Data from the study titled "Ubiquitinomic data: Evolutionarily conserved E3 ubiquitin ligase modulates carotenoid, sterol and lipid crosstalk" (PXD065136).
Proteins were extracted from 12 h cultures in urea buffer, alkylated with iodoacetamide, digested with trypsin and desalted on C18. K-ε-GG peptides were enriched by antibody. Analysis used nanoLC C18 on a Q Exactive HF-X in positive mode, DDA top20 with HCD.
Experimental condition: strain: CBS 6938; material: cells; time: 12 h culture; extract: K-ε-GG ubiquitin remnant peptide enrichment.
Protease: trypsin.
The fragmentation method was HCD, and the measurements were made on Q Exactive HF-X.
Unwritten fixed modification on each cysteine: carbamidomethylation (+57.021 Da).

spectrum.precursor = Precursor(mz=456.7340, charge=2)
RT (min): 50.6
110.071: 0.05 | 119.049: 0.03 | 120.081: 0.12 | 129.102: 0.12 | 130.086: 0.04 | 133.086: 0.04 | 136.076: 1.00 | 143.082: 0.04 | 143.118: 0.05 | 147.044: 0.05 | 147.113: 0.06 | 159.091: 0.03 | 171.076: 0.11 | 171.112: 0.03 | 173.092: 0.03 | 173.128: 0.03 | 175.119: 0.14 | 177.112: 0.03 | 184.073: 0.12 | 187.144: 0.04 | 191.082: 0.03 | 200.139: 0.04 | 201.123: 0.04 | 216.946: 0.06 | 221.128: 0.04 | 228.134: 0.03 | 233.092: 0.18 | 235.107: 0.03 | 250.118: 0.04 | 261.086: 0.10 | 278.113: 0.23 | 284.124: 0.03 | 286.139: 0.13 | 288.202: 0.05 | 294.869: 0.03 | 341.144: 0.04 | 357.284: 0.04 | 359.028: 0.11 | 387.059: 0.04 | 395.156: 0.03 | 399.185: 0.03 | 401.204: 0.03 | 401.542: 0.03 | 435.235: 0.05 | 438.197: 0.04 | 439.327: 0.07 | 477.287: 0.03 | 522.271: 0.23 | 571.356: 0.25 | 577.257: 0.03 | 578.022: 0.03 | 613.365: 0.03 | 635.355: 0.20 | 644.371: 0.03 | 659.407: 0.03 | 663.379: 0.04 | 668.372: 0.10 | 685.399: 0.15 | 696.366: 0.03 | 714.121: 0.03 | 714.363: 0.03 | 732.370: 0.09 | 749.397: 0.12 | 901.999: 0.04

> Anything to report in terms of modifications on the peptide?
Yes, it is modified: oxidation on M5.

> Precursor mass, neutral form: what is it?
911.453 Da. Working: subtract the proton mass 1.00728 from the m/z, then multiply by 2.

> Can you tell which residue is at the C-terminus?
Arginine, symbol R.

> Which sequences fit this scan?
YNLSM[Oxidation]LR
Reliability: firm, 99%
Could also be: none found

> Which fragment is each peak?
136.076 (Imm-Y); 571.356 (y5-CH4SO); 278.113 (b2); 522.271 (y4); 635.355 (y5); 685.399 (y6-CH4SO); 175.119 (y1); 749.397 (y6); 261.086 (b2-NH3); 732.370 (y6-NH3); 435.235 (y3); 288.202 (y2); 200.139 (int(NL-CO)); 250.118 (a2); 201.123 (int(LS)); 228.134 (int(NL)); 173.128 (int(LS-CO))

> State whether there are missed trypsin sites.
No site was missed.

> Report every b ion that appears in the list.
b2.

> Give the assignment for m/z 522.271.
m/z 522.271 is labelled y4, which refers to the last 4 residues (SMLR), charge 1+.